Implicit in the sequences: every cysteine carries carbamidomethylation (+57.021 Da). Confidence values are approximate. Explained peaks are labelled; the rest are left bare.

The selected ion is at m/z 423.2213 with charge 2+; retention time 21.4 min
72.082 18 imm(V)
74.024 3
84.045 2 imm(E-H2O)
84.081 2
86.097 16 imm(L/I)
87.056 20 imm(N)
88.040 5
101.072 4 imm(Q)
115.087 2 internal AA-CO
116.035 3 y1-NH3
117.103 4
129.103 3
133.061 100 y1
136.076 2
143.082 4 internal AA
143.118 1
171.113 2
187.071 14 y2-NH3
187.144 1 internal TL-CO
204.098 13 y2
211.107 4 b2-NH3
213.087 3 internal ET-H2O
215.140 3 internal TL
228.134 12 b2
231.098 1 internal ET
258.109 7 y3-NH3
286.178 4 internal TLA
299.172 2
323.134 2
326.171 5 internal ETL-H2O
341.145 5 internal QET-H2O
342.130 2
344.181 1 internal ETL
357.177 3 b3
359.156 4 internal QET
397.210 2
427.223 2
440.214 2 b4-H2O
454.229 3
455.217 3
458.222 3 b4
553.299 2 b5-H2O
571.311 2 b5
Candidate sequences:
1. VQETLAAN	high, 99%
Elemental formula: C35H60N10O14
Monoisotopic mass: 844.4290 Da
Precursor mass error: -1.2 ppm
Explained intensity: 87%
Cleavages seen: 6 of 7
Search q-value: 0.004
Observed mass: 844.428 Da

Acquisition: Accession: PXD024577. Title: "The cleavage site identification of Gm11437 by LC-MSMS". The sample comes from Mus musculus. Conditions of this sample: strain: Sf9 cells; material: purified protein from culture medium (gel band); genotype: expression of mouse Gm11437-FLAG-His; extract: in-gel digestion. Enzyme used for proteolysis: chymotrypsin. Instrument used: Q Exactive.